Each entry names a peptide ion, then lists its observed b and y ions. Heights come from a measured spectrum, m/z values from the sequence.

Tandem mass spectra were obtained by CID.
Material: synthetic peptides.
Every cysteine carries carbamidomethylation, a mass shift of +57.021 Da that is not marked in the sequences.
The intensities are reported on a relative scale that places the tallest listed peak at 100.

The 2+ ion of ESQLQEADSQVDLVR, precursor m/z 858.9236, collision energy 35
MZ 274.187 INT 12 <y2>
MZ 345.140 INT 7 <b3>
MZ 387.271 INT 18 <y3>
MZ 458.225 INT 10 <b4>
MZ 502.298 INT 57 <y4>
MZ 586.283 INT 14 <b5>
MZ 601.367 INT 34 <y5>
MZ 630.315 INT 5 <y11^2>
MZ 686.857 INT 6 <y12^2>
MZ 715.326 INT 16 <b6>
MZ 729.425 INT 23 <y6>
MZ 750.886 INT 22 <y13^2>
MZ 786.363 INT 18 <b7>
MZ 794.402 INT 2 <y14^2>
MZ 816.457 INT 55 <y7>
MZ 901.390 INT 22 <b8>
MZ 931.484 INT 78 <y8>
MZ 988.422 INT 8 <b9>
MZ 1002.521 INT 93 <y9>
MZ 1116.480 INT 13 <b10>
MZ 1131.564 INT 100 <y10>
MZ 1215.549 INT 28 <b11>
MZ 1259.623 INT 51 <y11>
MZ 1330.576 INT 10 <b12>
MZ 1372.707 INT 17 <y12>
MZ 1443.660 INT 14 <b13>
MZ 1542.728 INT 30 <b14>

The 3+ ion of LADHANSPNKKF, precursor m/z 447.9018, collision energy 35
MZ 166.086 INT 5 <y1>
MZ 185.128 INT 7 <b2>
MZ 219.111 INT 5 <b4^2>
MZ 294.181 INT 3 <y2>
MZ 300.155 INT 4 <b3>
MZ 317.190 INT 6 <y5^2>
MZ 355.167 INT 4 <b7^2>
MZ 360.706 INT 3 <y6^2>
MZ 403.693 INT 4 <b8^2>
MZ 417.727 INT 4 <y7^2>
MZ 422.276 INT 3 <y3>
MZ 437.214 INT 37 <b4>
MZ 453.246 INT 1 <y8^2>
MZ 508.251 INT 2 <b5>
MZ 521.775 INT 38 <y9^2>
MZ 524.762 INT 3 <b10^2>
MZ 536.319 INT 2 <y4>
MZ 579.289 INT 100 <y10^2>
MZ 588.810 INT 34 <b11^2>
MZ 614.807 INT 38 <y11^2>
MZ 622.294 INT 2 <b6>
MZ 633.372 INT 6 <y5>
MZ 709.326 INT 5 <b7>
MZ 720.404 INT 1 <y6>
MZ 834.447 INT 1 <y7>
MZ 905.484 INT 2 <y8>

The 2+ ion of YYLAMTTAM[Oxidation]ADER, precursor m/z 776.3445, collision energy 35
MZ 304.162 INT 15 <y2>
MZ 327.134 INT 22 <b2>
MZ 419.188 INT 9 <y3>
MZ 440.218 INT 20 <b3>
MZ 490.226 INT 18 <y4>
MZ 511.255 INT 21 <b4>
MZ 521.221 INT 4 <y9^2>
MZ 556.739 INT 16 <y10^2>
MZ 613.281 INT 26 <y11^2>
MZ 637.261 INT 39 <y5>
MZ 642.296 INT 29 <b5>
MZ 694.813 INT 10 <y12^2>
MZ 708.298 INT 48 <y6>
MZ 743.343 INT 25 <b6>
MZ 809.346 INT 51 <y7>
MZ 844.391 INT 11 <b7>
MZ 910.393 INT 100 <y8>
MZ 915.428 INT 9 <b8>
MZ 1041.434 INT 64 <y9>
MZ 1062.464 INT 8 <b9>
MZ 1112.471 INT 46 <y10>
MZ 1133.501 INT 6 <b10>
MZ 1225.555 INT 24 <y11>
MZ 1248.527 INT 10 <b11>
MZ 1377.570 INT 5 <b12>

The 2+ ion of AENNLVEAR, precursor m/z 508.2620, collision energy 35
MZ 175.119 INT 4 <y1>
MZ 201.087 INT 14 <b2>
MZ 246.156 INT 23 <y2>
MZ 315.130 INT 3 <b3>
MZ 375.199 INT 58 <y3>
MZ 408.222 INT 19 <y7^2>
MZ 429.173 INT 11 <b4>
MZ 472.743 INT 9 <y8^2>
MZ 474.267 INT 100 <y4>
MZ 542.257 INT 41 <b5>
MZ 587.351 INT 19 <y5>
MZ 641.325 INT 19 <b6>
MZ 701.394 INT 12 <y6>
MZ 770.368 INT 12 <b7>
MZ 815.437 INT 45 <y7>
MZ 841.405 INT 4 <b8>

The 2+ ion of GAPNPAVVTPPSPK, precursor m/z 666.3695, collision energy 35
MZ 340.162 INT 1 <b4>
MZ 496.792 INT 2 <y10^2>
MZ 525.303 INT 9 <y5>
MZ 602.340 INT 100 <y12^2>
MZ 607.320 INT 3 <b7>
MZ 626.351 INT 6 <y6>
MZ 706.388 INT 4 <b8>
MZ 725.419 INT 6 <y7>
MZ 807.436 INT 6 <b9>
MZ 824.488 INT 2 <y8>
MZ 992.578 INT 12 <y10>